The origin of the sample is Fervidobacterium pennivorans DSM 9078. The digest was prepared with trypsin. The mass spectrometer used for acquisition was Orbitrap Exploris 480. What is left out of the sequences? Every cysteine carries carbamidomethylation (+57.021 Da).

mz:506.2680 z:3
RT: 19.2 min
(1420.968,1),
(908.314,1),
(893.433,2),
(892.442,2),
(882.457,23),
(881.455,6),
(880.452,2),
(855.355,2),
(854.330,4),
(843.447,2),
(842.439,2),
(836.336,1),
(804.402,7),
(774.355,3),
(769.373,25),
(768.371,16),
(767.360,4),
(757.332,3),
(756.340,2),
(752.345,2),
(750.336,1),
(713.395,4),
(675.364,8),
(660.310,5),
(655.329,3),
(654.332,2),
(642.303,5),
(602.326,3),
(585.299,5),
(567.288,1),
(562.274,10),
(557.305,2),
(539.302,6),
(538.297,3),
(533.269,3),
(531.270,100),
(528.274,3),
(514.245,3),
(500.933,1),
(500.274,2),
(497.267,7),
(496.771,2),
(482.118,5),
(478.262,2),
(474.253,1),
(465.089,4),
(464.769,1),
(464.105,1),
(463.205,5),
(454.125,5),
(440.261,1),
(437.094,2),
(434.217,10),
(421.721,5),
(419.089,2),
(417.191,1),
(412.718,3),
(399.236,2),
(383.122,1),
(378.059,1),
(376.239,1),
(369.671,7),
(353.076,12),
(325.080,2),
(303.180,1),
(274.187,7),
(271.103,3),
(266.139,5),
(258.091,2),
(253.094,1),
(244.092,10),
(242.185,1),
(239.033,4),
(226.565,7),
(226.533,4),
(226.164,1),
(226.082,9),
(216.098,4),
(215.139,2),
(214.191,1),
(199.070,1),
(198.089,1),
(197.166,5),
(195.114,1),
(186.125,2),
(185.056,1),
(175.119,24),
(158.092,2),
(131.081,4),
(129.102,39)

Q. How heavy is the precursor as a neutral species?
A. First m/z − 1.00728, then × 3: 1515.782 Da.

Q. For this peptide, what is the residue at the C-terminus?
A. R = arginine.

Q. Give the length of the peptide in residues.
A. Peptide length = 12 residues.

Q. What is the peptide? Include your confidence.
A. {"RLEEGKEIVCQR": 0.99}

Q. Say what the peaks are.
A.
ion	m/z
y1-17	158.092
y1	175.119
y2	303.180
b3	399.236
b7-18^2	412.718
b7^2	421.721
y3	463.205
b8^2	478.262
p-18^3	500.274
b4	528.274
a5	557.305
y4	562.274
b5-18	567.288
b5	585.299
y5	675.364
b6	713.395
y6	804.402
b7	842.439
b7 iso1	843.447

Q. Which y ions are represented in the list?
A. y1, y2, y3, y4, y5 and y6.

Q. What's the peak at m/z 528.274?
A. m/z: 528.274 | Ion: b4 | Description: the first 4 residues (RLEE), charge 1+

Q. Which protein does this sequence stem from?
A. Ribosome biogenesis GTPase YqeH (Ferpe_1604, H9UDS0), residues 30 to 41.